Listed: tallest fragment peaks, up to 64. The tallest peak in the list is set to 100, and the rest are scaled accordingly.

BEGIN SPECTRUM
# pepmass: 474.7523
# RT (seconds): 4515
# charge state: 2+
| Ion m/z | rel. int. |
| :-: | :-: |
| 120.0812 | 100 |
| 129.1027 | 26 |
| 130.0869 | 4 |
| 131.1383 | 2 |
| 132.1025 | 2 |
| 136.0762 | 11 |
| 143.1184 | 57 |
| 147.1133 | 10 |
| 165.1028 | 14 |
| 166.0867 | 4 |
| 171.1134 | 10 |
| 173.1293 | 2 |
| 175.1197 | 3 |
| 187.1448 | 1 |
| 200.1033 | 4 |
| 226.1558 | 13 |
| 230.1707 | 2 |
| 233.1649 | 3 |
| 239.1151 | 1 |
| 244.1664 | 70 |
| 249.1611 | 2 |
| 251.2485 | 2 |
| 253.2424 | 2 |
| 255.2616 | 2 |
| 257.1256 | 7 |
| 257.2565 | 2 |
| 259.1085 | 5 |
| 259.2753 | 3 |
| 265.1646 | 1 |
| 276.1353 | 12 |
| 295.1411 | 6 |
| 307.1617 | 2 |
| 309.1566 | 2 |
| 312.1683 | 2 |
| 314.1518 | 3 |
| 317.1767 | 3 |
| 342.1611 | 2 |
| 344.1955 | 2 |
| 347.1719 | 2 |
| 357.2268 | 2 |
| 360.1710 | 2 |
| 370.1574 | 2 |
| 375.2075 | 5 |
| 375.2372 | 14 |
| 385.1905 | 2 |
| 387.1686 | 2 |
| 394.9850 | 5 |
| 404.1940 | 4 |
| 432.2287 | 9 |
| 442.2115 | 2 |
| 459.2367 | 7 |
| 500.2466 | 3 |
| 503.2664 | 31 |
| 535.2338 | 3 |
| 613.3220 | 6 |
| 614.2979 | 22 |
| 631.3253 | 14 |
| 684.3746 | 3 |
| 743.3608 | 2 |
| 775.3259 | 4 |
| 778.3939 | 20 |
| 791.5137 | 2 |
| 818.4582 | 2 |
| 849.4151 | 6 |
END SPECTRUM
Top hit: GLFQAGMPK, 0.99
Bonds covered: 7 of 8 | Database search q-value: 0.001 | Protein match: WAS/WASL-interacting protein family member 1 (WIPF1, O43516) | Position in protein: 102-110 | Species: Homo sapiens | Order not shown by the fragments: G1-L2
Fragment matches: 120.0812: imm. F | 244.1664: y2 | 143.1184: a2 | 503.2664: y5 | 129.1027: y1-H2O | 614.2979: y6-NH3 | 778.3939: y7 | 631.3253: y6 | 226.1558: y2-H2O | 276.1353: internal-FQ | 147.1133: y1 | 171.1134: b2 | 432.2287: y4 | 257.1256: internal-QAG | 375.2075: y3 | 130.0869: y1-NH3 | 404.1940: internal-FQAG | 200.1033: internal-QA | 500.2466: b5-NH3 | 347.1719: internal-FQA

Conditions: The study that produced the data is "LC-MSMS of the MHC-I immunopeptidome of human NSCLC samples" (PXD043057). Species: Homo sapiens. No protease was used to prepare these peptides. Which instrument? orbitrap.